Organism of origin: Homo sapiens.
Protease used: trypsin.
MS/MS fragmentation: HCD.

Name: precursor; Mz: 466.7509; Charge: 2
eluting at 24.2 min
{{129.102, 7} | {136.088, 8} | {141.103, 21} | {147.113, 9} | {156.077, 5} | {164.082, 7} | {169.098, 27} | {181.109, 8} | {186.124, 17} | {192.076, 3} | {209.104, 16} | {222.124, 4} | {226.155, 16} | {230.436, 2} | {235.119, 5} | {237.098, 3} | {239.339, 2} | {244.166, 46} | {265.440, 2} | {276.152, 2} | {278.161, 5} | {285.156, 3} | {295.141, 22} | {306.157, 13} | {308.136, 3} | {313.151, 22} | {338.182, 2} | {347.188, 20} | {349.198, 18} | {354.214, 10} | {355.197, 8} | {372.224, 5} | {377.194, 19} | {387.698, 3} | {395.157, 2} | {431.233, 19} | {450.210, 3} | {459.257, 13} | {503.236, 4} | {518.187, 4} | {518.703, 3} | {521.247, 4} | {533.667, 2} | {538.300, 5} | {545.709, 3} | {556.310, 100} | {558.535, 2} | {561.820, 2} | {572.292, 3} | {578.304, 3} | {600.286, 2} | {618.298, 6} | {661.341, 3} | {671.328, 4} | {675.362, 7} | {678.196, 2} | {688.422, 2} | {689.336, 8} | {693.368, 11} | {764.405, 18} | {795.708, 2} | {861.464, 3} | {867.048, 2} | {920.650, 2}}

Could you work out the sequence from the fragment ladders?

The 2+ precursor ion, m/z 466.7509, has neutral mass 931.487 Da.

y ladder, starting at 19.018 for water plus a proton, read from the C-terminus:
y1 147.113: +128.095 = K
y2 244.166: +97.053 = P
y3 372.224: +128.058 = Q
y4 459.257: +87.033 = S
y5 556.310: +97.053 = P
y6 693.368: +137.058 = H
y7 764.405: +71.037 = A
y8 861.464: +97.059 = P
Remaining mass between the last y ion and MH+: 71.03 = A

b series from the N-terminal end, starting value H+ (1.007):
b2 169.098: +168.091 = a mass that would fit A + P
b4 377.194: +208.096 = a mass that would fit A + H
b 689.336: +312.142 = residues not identified by this step
Delta mass, final b ion to full peptide (MH+ minus water): 225.15 = a mass that would fit K + P

The matched peptide is APAHPSQPK, calculated mass 931.488 Da.

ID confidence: very strong, 99%
Annotation: 147.11 (y1), 244.17 (y2), 372.22 (y3), 459.26 (y4), 556.31 (y5), 693.37 (y6), 347.19 (y6++), 764.41 (y7), 861.46 (y8), 431.23 (y8++), 169.10 (b2), 377.19 (b4), 689.34 (b7), 129.10 (y1-H2O), 226.16 (y2-H2O), 354.21 (y3-H2O), 355.20 (y3-NH3), 538.30 (y5-H2O), 675.36 (y6-H2O), 338.18 (y6-H2O++), 222.12 (b3-H2O), 671.33 (b7-H2O), 141.10 (a2), 349.20 (a4), 661.34 (a7), 181.11 (AH-CO internal), 209.10 (AH internal), 235.12 (HP internal), 295.14 (PSQ-H2O internal), 306.16 (PAH internal), 313.15 (PSQ internal), 450.21 (HPSQ internal), 618.30 (PAHPSQ internal)